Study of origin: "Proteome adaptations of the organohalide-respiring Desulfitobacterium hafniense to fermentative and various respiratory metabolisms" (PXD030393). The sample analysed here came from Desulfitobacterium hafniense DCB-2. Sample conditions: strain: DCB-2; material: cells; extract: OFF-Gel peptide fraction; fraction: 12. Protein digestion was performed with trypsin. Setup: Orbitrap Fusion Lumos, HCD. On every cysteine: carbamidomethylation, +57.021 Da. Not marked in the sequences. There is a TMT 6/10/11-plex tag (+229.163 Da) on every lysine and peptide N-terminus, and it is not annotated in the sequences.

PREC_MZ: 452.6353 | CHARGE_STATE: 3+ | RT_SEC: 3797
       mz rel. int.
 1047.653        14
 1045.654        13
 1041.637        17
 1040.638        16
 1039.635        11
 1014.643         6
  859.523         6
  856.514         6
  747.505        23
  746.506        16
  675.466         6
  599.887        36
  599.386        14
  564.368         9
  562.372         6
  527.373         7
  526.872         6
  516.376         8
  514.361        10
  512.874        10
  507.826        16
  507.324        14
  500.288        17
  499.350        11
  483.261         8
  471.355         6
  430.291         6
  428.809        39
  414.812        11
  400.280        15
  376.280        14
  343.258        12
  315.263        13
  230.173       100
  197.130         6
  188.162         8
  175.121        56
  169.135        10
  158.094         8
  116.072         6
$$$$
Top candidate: IGVKPVER, very high, 99%
Modifications: only the fixed ones | Chemical formula: C56[13C]8H112N14[15N]2O15 | Calculated monoisotopic mass: 1354.8702 Da | Precursor mass error: +10.2 ppm | Matched intensity: 55% | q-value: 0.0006 | Protein: 2-hydroxyglutaryl-CoA dehydratase D-component (Dhaf_3912, B8FSD9) | Residues: 275-282 | Taxon: Desulfitobacterium hafniense | Specificity: one end was not made by the enzyme
Marked peaks: 175.121 -> y1, 500.288 -> y4, 507.324 -> y7++, 343.258 -> b1, 400.280 -> b2, 499.350 -> b3, 428.809 -> b4++, 526.872 -> b6++, 158.094 -> y1-NH3, 483.261 -> y4-NH3, 315.263 -> a1, 471.355 -> a3, 514.361 -> internal GVK, 230.173 -> cleaved tag, 507.826 -> y7++ isotope, 527.373 -> b6++ isotope